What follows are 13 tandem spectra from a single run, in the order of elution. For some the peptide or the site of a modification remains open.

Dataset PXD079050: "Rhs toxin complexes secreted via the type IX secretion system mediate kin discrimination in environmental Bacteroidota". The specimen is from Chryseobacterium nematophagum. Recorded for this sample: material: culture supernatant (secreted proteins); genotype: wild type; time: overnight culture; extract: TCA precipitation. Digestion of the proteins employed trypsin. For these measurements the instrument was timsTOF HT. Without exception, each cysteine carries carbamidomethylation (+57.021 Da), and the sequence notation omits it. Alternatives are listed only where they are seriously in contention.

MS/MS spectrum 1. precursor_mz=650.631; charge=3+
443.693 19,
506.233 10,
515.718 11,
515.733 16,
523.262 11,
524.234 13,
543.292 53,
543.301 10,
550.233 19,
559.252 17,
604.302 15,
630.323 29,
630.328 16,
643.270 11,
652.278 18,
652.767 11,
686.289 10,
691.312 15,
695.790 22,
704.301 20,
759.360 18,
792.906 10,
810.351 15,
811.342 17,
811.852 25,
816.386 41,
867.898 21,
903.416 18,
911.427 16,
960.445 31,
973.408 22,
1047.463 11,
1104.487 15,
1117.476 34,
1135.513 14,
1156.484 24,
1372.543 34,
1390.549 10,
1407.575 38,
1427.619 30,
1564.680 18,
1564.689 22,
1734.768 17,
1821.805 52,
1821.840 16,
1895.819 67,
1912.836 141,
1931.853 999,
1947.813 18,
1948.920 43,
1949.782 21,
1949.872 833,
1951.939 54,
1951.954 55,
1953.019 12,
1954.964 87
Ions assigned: 543.292 [y5], 630.323 [y6 +S], 759.360 [y7 +Q[+0.9840]], 816.386 [y8 +G], 960.445 [y10 +GS], 1104.487 [y12 +GS], 1427.619 [y15 +GQ[+0.9840]H], 1564.680 [y16 +H], 811.342 [y17++ +G], 1734.768 [y18 +L], 867.898 [y18++], 1821.805 [y19 +S], 911.427 [y19++], 523.262 [b5], 903.416 [b9], 1047.463 [b11 +SG], 524.234 [b11++], 1407.575 [b15], 704.301 [b15++], 506.233 [b5-NH3], 691.312 [b7-H2O], 443.693 [b9-NH3++], 973.408 [b10-NH3], 515.718 [b11-NH3++], 1117.476 [b12-NH3], 652.278 [b14-NH3++], 1390.549 [b15-NH3], 695.790 [b15-NH3++], 1949.872 [precursor]
Best candidate: QSLGHGQ[+0.9840]HGSGSGQ[+0.9840]SPSPSR (95%)
Bond coverage: 13 of 19 | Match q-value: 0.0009 | Observed mass: 1948.871 Da

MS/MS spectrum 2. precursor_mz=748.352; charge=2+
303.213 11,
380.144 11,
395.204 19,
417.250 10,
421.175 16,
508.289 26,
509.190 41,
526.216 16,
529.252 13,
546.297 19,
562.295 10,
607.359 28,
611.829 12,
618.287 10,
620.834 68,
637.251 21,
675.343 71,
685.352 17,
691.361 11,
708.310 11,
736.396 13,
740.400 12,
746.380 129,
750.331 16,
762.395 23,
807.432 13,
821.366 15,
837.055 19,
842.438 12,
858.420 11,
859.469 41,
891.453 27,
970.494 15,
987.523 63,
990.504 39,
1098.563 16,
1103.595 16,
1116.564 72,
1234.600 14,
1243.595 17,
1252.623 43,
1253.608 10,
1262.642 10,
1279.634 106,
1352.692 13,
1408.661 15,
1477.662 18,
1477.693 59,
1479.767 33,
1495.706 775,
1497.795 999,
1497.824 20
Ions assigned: 303.213 [y2 +RK], 417.250 [y3 +N], 546.297 [y4 +Q[+0.9840]], 675.343 [y5 +E], 746.380 [y6 +A], 859.469 [y7 +L], 987.523 [y8 +Q], 1116.564 [y9 +E], 1279.634 [y10 +Y], 1408.661 [y11 +Q[+0.9840]], 380.144 [b3 +SQ[+0.9840]Y], 509.190 [b4 +E], 637.251 [b5 +Q], 750.331 [b6 +L], 821.366 [b7 +A], 842.438 [y7-NH3], 970.494 [y8-NH3], 1098.563 [y9-H2O], 1495.706 [precursor], 421.175 [int(YEQ)]
Best candidate: SQ[+0.9840]YEQLAEQ[+0.9840]NRK (80%) / SQ[+0.9840]YEQLAEQN[+0.9840]RK (20%)
The fragments leave the site open.
Observed mass: 1494.689 Da

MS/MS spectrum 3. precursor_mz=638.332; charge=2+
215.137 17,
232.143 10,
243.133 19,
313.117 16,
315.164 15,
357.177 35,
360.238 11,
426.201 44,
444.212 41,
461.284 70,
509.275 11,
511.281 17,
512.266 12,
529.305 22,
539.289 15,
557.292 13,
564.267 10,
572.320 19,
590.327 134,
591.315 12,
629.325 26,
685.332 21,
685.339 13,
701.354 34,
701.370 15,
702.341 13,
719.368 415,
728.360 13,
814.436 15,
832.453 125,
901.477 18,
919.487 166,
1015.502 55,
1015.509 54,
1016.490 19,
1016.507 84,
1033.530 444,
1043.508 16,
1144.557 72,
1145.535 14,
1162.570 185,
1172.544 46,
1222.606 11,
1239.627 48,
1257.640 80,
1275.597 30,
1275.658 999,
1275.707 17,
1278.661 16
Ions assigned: 232.143 [y2 +GR], 360.238 [y3 +K], 461.284 [y4 +T], 590.327 [y5 +E], 719.368 [y6 +E], 832.453 [y7 +L], 919.487 [y8 +S], 1033.530 [y9 +N], 1162.570 [y10 +E], 243.133 [b2 +LE], 357.177 [b3 +N], 444.212 [b4 +S], 557.292 [b5 +L], 572.320 [y5-H2O], 701.354 [y6-H2O], 702.341 [y6-NH3], 814.436 [y7-H2O], 901.477 [y8-H2O], 1015.509 [y9-H2O], 1016.507 [y9-NH3], 1144.557 [y10-H2O], 1145.535 [y10-NH3], 426.201 [b4-H2O], 539.289 [b5-H2O], 215.137 [a2], 629.325 [precursor-H2O++], 1275.658 [precursor]
Best candidate: LENSLEETKGR (99%)
Bond coverage: 9 of 10 | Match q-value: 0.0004 | Observed mass: 1274.649 Da

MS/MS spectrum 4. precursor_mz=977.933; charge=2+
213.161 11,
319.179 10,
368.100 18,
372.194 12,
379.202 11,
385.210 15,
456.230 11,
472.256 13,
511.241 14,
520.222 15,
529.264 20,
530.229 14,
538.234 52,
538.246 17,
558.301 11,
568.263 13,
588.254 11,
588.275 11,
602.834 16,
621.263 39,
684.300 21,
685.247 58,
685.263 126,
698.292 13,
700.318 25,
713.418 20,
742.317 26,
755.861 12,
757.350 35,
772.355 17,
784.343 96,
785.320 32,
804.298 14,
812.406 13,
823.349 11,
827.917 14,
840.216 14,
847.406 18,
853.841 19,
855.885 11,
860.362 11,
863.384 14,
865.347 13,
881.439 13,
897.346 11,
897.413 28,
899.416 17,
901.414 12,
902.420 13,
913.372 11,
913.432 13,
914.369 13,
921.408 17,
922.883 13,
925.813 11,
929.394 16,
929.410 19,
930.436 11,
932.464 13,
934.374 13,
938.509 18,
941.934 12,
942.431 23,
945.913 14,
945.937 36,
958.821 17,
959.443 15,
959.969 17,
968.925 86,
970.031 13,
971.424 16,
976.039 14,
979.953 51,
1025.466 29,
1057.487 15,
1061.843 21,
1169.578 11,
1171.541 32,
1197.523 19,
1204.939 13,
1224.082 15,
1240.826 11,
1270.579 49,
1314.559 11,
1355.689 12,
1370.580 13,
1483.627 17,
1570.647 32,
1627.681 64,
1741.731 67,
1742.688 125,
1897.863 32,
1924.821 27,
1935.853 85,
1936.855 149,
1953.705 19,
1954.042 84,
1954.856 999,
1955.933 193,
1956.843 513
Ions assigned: 538.234 [y5], 685.263 [y6 +M[+15.9949]], 784.343 [y7 +V], 897.413 [y8 +L], 1483.627 [y16], 742.317 [y16++], 1570.647 [y17 +S], 1627.681 [y18 +G], 1742.688 [y19 +D], 213.161 [b2 +IV], 385.210 [b4 +DG], 529.264 [b6 +SG], 700.318 [b9 +GGG], 757.350 [b10 +G], 929.394 [b12 +GN[+0.9840]], 1171.541 [b14 +Q[+0.9840]L], 1270.579 [b15 +V], 520.222 [y5-H2O], 511.241 [b6-H2O], 568.263 [b7-H2O], 945.937 [precursor-CH4SO++], 968.925 [precursor-H2O++], 1954.856 [precursor]
Best candidate: IVDGSGGGGGGN[+0.9840]Q[+0.9840]LVM[+15.9949]CGSSK (90%)
Bond coverage: 12 of 20 | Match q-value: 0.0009 | Observed mass: 1953.851 Da

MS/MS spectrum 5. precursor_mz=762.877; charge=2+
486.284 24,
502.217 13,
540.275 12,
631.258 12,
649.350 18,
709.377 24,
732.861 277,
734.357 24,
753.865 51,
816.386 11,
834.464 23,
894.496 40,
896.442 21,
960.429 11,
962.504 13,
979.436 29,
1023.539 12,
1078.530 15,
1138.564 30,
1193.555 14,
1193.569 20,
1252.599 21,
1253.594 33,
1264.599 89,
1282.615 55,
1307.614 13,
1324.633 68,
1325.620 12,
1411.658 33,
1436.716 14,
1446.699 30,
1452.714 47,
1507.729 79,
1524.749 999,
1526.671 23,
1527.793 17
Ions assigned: 896.442 [y7], 1138.564 [y9 +EI], 1282.615 [y11 +SG], 1411.658 [y12 +Q[+0.9840]], 1264.599 [y11-H2O], 753.865 [precursor-H2O++], 1524.749 [precursor]
Best candidate: IQ[+0.9840]SGEISEEEFKK (80%)
Observed mass: 1523.739 Da

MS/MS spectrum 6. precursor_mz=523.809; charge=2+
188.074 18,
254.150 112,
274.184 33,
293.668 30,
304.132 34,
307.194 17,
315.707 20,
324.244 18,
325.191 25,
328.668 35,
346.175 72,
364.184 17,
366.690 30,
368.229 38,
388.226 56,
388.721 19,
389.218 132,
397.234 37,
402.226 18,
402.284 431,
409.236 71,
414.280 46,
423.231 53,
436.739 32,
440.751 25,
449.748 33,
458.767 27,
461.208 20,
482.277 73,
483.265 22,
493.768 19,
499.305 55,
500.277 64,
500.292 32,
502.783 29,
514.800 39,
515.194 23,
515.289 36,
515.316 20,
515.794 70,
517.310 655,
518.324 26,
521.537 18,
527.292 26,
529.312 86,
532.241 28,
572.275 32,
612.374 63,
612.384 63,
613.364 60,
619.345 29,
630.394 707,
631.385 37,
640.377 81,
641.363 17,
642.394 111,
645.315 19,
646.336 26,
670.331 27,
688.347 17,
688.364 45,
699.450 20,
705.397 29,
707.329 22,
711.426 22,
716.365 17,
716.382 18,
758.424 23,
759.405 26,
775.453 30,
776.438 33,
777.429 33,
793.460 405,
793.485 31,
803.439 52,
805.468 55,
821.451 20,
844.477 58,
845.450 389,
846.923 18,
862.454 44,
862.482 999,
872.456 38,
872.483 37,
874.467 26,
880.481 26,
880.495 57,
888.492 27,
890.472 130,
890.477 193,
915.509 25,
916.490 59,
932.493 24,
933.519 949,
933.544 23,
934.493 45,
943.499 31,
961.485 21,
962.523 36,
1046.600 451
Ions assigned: nothing assigned
Best candidate: not identified
Observed mass: 1045.603 Da

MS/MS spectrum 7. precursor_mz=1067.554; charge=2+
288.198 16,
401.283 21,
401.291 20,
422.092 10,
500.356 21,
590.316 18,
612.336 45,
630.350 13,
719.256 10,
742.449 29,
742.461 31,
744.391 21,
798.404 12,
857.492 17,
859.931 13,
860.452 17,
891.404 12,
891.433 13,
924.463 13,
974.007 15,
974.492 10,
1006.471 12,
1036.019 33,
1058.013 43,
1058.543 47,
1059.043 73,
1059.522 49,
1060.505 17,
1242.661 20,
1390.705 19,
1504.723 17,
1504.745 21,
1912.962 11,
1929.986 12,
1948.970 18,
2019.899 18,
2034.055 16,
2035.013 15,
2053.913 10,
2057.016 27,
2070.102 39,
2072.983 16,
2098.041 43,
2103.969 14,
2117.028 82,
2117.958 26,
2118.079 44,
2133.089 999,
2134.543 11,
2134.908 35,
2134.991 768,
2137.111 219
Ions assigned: 288.198 [y2 +IR], 401.283 [y3 +I], 500.356 [y4 +V], 742.461 [y6 +NQ], 857.492 [y7 +D], 1390.705 [y12], 1504.745 [y13 +N], 859.931 [y15++ +TL], 974.492 [y18++ +TGA], 2035.013 [y19 +S], 630.350 [b7], 744.391 [b8 +N], 891.433 [b9 +M[+15.9949]], 1006.471 [b10 +N[+0.9840]], 1929.986 [y18-H2O], 612.336 [b7-H2O], 1058.543 [precursor-H2O++], 1059.043 [precursor-NH3++]
Best candidate: VSTGATLNM[+15.9949]N[+0.9840]GTLDNQVIIR (85%)
Bond coverage: 12 of 19 | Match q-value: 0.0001 | Observed mass: 2133.093 Da

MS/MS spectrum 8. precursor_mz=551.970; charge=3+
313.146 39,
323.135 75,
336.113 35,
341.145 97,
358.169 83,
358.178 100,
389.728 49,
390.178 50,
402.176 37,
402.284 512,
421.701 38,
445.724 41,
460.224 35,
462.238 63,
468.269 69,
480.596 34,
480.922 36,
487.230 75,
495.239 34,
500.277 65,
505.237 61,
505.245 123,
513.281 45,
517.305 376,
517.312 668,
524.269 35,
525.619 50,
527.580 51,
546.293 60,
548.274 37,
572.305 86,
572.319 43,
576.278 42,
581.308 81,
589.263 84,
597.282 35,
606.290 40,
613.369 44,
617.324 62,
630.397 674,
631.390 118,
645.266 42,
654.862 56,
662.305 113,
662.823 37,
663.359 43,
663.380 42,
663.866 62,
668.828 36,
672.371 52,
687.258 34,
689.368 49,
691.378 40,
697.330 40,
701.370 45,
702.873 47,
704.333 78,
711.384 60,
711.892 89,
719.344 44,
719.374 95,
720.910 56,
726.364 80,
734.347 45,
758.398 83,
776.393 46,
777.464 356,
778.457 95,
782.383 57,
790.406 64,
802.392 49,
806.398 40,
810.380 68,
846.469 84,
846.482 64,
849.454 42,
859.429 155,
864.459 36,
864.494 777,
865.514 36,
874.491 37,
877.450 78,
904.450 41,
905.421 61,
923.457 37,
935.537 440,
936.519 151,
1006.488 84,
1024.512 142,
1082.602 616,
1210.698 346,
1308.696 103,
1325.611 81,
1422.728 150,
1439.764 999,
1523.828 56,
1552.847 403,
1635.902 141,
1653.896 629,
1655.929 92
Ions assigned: 402.284 [y3 +KVR], 517.312 [y4 +D], 630.397 [y5 +I], 777.464 [y6 +F], 864.494 [y7 +S], 935.537 [y8 +A], 468.269 [y8++], 1082.602 [y9 +F], 1210.698 [y10 +K], 663.359 [y11++ +N[+0.9840]], 1439.764 [y12 +N], 480.596 [y12+++], 1552.847 [y13 +L], 572.305 [b5], 719.374 [b6 +F], 790.406 [b7 +A], 877.450 [b8 +S], 1024.512 [b9 +F], 500.277 [y4-NH3], 613.369 [y5-NH3], 846.482 [y7-H2O], 1308.696 [y11-NH3], 654.862 [y11-NH3++], 1422.728 [y12-NH3], 711.384 [y12-H2O++], 701.370 [b6-H2O], 859.429 [b8-H2O], 1006.488 [b9-H2O], 691.378 [a6], 849.454 [a8], 546.293 [precursor-NH3+++], 1653.896 [precursor], 462.238 [int(N[+0.9840]KFA)], 505.245 [int(NN[+0.9840]KF)], 663.866 [y11++ isotope]
Best candidate: TLNN[+0.9840]KFASFIDKVR (85%) / TLN[+0.9840]NKFASFIDKVR (15%)
The fragments leave the site open.
Bond coverage: 11 of 13 | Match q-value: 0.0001 | Observed mass: 1652.888 Da

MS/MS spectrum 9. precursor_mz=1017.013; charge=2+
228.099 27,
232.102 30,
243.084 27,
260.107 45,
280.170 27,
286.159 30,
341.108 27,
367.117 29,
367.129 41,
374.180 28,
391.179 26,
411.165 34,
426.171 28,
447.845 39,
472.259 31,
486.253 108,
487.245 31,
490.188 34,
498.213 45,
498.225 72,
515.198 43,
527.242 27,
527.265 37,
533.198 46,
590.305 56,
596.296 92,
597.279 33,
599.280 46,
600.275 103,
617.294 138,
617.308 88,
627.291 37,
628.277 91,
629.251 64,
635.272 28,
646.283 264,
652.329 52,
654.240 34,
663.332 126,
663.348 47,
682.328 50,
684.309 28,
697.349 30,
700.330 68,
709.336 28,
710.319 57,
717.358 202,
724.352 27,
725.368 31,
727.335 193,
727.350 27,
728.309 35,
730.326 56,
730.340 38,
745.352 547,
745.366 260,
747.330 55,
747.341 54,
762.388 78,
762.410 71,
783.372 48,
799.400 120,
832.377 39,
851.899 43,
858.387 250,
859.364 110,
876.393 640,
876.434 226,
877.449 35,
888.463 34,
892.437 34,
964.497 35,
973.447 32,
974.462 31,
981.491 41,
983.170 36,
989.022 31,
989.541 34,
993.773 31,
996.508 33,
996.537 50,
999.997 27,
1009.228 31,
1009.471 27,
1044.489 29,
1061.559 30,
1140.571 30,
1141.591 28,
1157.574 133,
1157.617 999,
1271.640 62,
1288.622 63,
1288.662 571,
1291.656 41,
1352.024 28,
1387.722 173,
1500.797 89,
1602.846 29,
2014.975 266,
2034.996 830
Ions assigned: 663.332 [y6], 762.410 [y7 +V], 876.434 [y8 +N], 989.541 [y9 +I], 1157.617 [y11 +PA], 1288.662 [y12 +M], 1387.722 [y13 +V], 1500.797 [y14 +L], 260.107 [b2 +MQ], 533.198 [b5 +N[+0.9840]GT], 646.283 [b6 +L], 745.352 [b7 +V], 876.393 [b8 +M], 973.447 [b9 +P], 1044.489 [b10 +A], 1157.574 [b11 +I], 745.366 [y7-NH3], 486.253 [y9-H2O++], 1140.571 [y11-NH3], 1271.640 [y12-NH3], 243.084 [b2-NH3], 515.198 [b5-H2O], 628.277 [b6-H2O], 629.251 [b6-NH3], 727.350 [b7-H2O], 858.387 [b8-H2O], 859.364 [b8-NH3], 717.358 [a7]
Best candidate: MQN[+0.9840]GTLVMPAINVNDSVTK (90%)
Bond coverage: 10 of 18 | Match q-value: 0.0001 | Observed mass: 2032.011 Da

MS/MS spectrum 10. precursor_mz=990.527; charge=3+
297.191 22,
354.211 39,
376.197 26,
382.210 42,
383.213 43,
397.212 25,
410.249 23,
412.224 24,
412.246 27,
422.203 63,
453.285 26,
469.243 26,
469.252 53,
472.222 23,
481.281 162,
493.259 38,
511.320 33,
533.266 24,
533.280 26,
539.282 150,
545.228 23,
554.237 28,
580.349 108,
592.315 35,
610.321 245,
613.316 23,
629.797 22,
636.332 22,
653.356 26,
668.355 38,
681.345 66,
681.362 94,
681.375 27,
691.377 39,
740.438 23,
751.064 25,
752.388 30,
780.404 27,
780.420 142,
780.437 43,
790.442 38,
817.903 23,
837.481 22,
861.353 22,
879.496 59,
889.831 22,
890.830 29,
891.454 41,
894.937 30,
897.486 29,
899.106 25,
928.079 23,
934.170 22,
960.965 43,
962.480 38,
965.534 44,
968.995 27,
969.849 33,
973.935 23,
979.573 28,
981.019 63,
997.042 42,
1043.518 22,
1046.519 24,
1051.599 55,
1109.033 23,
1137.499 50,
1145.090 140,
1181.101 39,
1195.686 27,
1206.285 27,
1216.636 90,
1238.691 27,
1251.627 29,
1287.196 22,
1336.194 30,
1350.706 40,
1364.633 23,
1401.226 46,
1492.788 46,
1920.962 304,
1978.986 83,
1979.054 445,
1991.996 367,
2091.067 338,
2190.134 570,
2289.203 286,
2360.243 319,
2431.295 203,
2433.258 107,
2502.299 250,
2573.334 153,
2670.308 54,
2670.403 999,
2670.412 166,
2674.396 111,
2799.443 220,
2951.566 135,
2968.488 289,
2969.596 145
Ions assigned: 1350.706 [y11], 1492.788 [y13 +AA], 1920.962 [y19], 1991.996 [y20 +A], 2091.067 [y21 +V], 2190.134 [y22 +V], 2289.203 [y23 +V], 1145.090 [y23++], 2360.243 [y24 +A], 2431.295 [y25 +A], 2502.299 [y26 +A], 2573.334 [y27 +A], 1287.196 [y27++], 2670.403 [y28 +P], 2799.443 [y29 +E], 397.212 [b4], 539.282 [b6 +AA], 610.321 [b7 +A], 681.362 [b8 +A], 780.420 [b9 +V], 879.496 [b10 +V], 592.315 [b7-H2O], 382.210 [int(PAAAA)], 481.281 [int(PAAAAV)]
Best candidate: GIEPAAAAVVVAGGGAGEAAEEKTEFDVILK (90%)
Bond coverage: 13 of 30 | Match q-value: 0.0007 | Observed mass: 2968.559 Da

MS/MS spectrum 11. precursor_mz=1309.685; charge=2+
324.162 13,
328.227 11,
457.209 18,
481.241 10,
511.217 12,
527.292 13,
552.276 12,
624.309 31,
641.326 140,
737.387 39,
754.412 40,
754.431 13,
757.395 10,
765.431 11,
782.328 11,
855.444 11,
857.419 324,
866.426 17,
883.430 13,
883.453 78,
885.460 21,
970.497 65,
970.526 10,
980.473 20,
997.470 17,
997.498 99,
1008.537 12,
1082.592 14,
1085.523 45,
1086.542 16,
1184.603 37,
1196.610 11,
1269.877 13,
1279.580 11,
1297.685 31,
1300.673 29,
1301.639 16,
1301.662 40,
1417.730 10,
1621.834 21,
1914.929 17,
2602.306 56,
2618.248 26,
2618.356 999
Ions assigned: 857.419 [y7], 970.497 [y8 +I], 1085.523 [y9 +D], 1184.603 [y10 +V], 1297.685 [y11 +L], 457.209 [b4], 641.326 [b6 +AL], 754.412 [b7 +I], 883.453 [b8 +Q[+0.9840]], 997.498 [b9 +N], 324.162 [b3-H2O], 511.217 [b5-NH3], 624.309 [b6-NH3], 737.387 [b7-NH3], 866.426 [b8-NH3], 980.473 [b9-NH3], 1417.730 [b13-NH3], 1300.673 [precursor-H2O++], 2618.356 [precursor]
Best candidate: NLNDALIQ[+0.9840]NPNLLVDIPCNELPK (90%)
Bond coverage: 10 of 22 | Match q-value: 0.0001 | Observed mass: 2617.355 Da

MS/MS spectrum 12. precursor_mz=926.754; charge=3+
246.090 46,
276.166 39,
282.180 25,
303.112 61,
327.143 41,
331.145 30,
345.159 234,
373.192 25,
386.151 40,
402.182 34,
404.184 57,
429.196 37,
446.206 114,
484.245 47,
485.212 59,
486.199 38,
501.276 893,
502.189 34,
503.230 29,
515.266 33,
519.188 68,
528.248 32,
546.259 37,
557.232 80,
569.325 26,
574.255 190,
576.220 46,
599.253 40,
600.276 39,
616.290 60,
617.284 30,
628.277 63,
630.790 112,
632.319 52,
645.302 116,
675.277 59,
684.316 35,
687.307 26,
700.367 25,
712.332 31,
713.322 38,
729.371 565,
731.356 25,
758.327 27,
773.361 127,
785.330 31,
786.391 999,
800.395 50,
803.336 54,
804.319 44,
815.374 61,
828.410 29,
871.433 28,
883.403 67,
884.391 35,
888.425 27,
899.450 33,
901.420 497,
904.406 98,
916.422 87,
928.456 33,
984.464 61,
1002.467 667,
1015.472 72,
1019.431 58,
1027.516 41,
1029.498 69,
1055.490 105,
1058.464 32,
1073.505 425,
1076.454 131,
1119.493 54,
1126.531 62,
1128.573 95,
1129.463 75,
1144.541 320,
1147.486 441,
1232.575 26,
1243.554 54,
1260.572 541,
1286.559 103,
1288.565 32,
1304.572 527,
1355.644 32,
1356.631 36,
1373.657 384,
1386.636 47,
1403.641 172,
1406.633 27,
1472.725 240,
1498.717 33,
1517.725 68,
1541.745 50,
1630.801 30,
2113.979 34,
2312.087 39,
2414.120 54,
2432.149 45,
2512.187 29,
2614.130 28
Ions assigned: 276.166 [y2 +TR], 501.276 [y4 +PQ], 632.319 [y5 +M], 729.371 [y6 +P], 786.391 [y7 +G], 901.420 [y8 +D], 1002.467 [y9 +T], 1073.505 [y10 +A], 1144.541 [y11 +A], 1304.572 [y12 +C], 1403.641 [y13 +V], 246.090 [b2 +NM], 345.159 [b3 +V], 446.206 [b4 +T], 503.230 [b5 +G], 645.302 [b7 +AA], 883.403 [y8-H2O], 884.391 [y8-NH3], 984.464 [y9-H2O], 1055.490 [y10-H2O], 528.248 [y10-H2O++], 1126.531 [y11-H2O], 1286.559 [y12-H2O], 1498.717 [y14-H2O], 486.199 [b5-NH3], 628.277 [b7-NH3], 1243.554 [b13-H2O], 1356.631 [b14-H2O], 303.112 [int(CAA)], 331.145 [int(VCA)], 373.192 [int(LVC)], 402.182 [int(VCAA)]
Best candidate: NMVTGAAQ[+0.9840]MDGAILVCAATDGPMPQTR picked at isotope +1 (80%)
Observed mass: 2777.240 Da (M+1 peak)

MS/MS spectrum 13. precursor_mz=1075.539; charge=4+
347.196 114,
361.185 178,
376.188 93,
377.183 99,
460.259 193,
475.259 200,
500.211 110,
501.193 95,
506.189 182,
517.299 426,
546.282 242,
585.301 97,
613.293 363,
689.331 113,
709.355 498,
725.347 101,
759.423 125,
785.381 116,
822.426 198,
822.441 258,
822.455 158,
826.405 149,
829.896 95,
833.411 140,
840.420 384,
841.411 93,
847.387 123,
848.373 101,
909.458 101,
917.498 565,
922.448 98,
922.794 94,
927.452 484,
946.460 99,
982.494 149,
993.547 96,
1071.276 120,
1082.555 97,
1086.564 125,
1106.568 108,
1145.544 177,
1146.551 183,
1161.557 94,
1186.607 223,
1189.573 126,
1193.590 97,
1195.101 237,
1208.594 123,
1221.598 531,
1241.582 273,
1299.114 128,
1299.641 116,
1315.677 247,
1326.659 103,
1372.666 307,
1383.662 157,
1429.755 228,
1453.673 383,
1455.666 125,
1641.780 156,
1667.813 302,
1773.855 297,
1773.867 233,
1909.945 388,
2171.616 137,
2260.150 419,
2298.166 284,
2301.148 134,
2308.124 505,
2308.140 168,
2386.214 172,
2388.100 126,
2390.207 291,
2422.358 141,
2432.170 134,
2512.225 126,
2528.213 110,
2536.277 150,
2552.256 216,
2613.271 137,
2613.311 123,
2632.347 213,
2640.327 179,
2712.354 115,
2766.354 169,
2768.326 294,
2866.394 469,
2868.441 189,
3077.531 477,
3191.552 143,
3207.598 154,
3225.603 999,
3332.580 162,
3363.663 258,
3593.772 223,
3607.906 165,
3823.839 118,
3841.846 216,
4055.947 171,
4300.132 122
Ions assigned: 376.188 [y4], 475.259 [y5 +V], 546.282 [y6 +A], 709.355 [y7 +Y], 822.441 [y8 +L], 1106.568 [y11 +NGI], 1221.598 [y12 +D], 2528.213 [y23], 2712.354 [y25 +AI], 361.185 [b3 +VFN], 460.259 [b4 +V], 847.387 [b8], 1145.544 [b11 +NPS], 2260.150 [b21], 1195.101 [b22++ +E], 2536.277 [b23 +F], 2766.354 [b25 +N[+0.9840]D], 1383.662 [b25++], 917.498 [y9-H2O], 1241.582 [b12-NH3], 1641.780 [b16-NH3], 1186.607 [b22-NH3++], 1071.276 [precursor-NH3++++], 1146.551 [b11 isotope]
Best candidate: VFNVSDNANPSLISEAIFNKVEFN[+0.9840]DVNVDNGILYAVGGDK (25%) / VFNVSDN[+0.9840]ANPSLISEAIFNKVEFNDVNVDNGILYAVGGDK (20%) / VFNVSDNAN[+0.9840]PSLISEAIFNKVEFNDVNVDNGILYAVGGDK (15%) / VFNVSDNANPSLISEAIFNKVEFNDVNVDNGILYAVGGDK picked at isotope +1 (10%)
Observed mass: 4298.127 Da